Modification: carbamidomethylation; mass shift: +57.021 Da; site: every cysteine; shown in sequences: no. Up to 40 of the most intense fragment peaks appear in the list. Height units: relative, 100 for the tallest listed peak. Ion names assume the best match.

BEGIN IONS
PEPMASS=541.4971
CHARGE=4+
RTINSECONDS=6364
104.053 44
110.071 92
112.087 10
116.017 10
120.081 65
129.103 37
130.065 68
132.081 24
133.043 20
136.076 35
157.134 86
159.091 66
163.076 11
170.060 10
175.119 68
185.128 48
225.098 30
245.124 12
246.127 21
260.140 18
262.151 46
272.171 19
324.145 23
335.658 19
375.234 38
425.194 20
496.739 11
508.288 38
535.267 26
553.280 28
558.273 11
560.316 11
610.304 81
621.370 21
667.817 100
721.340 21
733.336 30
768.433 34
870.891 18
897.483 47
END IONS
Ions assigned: {"175.12": "y1", "262.15": "y2", "375.23": "y3", "535.27": "y4", "721.34": "y5", "496.74": "y7^2", "553.28": "y8^2", "610.30": "y9^2", "667.82": "y10^2", "733.34": "y11^2", "425.19": "b3", "245.12": "y2-17", "260.14": "a2", "225.10": "internal HS", "324.15": "internal WH", "104.05": "immonium M", "110.07": "immonium H", "112.09": "immonium R-17", "133.04": "immonium C(cam)", "159.09": "immonium W"}
ID: TWHSWMDNIRDWCISR [0.99]
Chemical formula: C95H135N29O26S2
Source protein: Valine--tRNA ligase (Vars1, Q9Z1Q9)
Neutral mass: 2161.959 Da
Residues whose order the peaks leave open: T1-H3, S4-W5, R10-D11

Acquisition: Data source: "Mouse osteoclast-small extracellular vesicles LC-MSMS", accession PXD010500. Source organism: Mus musculus. Sample details: strain: RAW264.7; material: small extracellular vesicles from maturing osteoclasts; treatment: RANKL 100 ng/mL and M-CSF 10 ng/mL; medium: alpha-MEM with 10% FBS; extract: 100,000 g pellet, tryptic digest. Cleavage enzyme: trypsin. These spectra were measured on Q Exactive.